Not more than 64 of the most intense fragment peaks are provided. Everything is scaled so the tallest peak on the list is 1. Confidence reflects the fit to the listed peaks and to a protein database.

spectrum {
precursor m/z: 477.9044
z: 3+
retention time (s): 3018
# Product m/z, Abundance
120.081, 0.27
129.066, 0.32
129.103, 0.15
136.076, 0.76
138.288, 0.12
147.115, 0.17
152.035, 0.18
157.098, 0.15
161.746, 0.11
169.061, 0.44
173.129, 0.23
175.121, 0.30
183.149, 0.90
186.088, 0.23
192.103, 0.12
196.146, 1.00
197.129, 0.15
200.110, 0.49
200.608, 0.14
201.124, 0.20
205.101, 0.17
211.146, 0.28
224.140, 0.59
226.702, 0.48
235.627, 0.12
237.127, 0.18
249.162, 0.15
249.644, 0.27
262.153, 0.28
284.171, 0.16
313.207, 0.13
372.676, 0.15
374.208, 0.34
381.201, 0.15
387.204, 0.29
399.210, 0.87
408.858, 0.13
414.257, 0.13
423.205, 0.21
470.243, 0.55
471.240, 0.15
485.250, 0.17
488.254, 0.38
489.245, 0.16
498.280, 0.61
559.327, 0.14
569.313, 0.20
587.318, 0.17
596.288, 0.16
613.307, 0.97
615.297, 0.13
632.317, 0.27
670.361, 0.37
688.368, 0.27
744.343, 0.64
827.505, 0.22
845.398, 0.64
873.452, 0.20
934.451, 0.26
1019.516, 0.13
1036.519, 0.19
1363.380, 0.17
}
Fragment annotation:
m/z 175.121: y1
m/z 262.153: y2
m/z 399.210: y3
m/z 200.110: y3(2+)
m/z 498.280: y4
m/z 249.644: y4(2+)
m/z 613.307: y5
m/z 744.343: y6
m/z 372.676: y6(2+)
m/z 845.398: y7
m/z 423.205: y7(2+)
m/z 488.254: b4
m/z 587.318: b5
m/z 688.368: b6
m/z 934.451: b8
m/z 381.201: y3-H2O
m/z 596.288: y5-NH3
m/z 224.140: b2-H2O
m/z 387.204: b3-H2O
m/z 470.243: b4-H2O
m/z 569.313: b5-H2O
m/z 670.361: b6-H2O
m/z 559.327: a5
m/z 173.129: int VT-CO
m/z 201.124: int VT
m/z 136.076: imm(Y)
Proposed sequence: QLYT[Dehydrated]VTMDVHSR
Estimated confidence: fairly confident
Modified residues: dehydration on T4 | Chemical formula: C62H98N18O19S | Calculated monoisotopic mass: 1430.6976 Da | Mass error: -4.4 ppm | Bond coverage: 8 of 11 | Taxon: Homo sapiens

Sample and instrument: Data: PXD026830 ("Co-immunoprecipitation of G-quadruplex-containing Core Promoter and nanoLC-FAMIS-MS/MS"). Organism(s): Homo sapiens. The enzyme used for digestion was trypsin. Note that the data were acquired on Orbitrap Exploris 480 with HCD fragmentation.